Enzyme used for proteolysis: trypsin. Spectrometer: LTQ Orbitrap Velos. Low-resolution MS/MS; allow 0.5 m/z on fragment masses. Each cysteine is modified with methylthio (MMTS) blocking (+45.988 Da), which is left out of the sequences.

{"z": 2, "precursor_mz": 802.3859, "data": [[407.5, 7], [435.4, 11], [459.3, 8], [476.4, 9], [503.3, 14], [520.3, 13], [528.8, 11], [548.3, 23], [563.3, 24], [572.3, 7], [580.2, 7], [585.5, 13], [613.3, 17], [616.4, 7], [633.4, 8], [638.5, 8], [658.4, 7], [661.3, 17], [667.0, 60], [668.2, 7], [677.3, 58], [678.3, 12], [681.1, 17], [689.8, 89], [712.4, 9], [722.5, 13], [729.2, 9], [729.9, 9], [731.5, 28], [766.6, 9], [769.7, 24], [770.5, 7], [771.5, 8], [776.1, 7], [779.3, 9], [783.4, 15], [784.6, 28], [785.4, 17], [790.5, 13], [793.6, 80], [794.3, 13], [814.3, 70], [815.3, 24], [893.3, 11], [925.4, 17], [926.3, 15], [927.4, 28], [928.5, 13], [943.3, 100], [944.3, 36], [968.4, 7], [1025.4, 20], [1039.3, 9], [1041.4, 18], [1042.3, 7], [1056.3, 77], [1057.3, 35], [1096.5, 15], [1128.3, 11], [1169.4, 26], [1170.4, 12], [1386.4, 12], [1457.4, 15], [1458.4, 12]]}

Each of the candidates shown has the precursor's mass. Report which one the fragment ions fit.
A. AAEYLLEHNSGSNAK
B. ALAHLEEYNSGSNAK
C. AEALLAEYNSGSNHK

Answer: A (AAEYLLEHNSGSNAK). Looking at matched b and y ions, we get 23 for A, 10 for B and 4 for C.

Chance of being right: 99%
Marked peaks: y8++ 407.5, y5 476.4, a5 520.3, y10++ 528.8, b5 548.3, y6 563.3, y11++ 585.5, a6 633.4, b6 661.3, y12++ 667.0, y7 677.3, y7 M+1 678.3, y13++ 731.5, b7 790.5, p-H2O++ 793.6, y8 814.3, y8 M+1 815.3, y9-H2O 925.4, b8 927.4, b8 M+1 928.5, y9 943.3, y9 M+1 944.3, b9 1041.4, b9 M+1 1042.3, y10 1056.3, y10 M+1 1057.3, b10 1128.3, y11 1169.4, y11 M+1 1170.4, b13 1386.4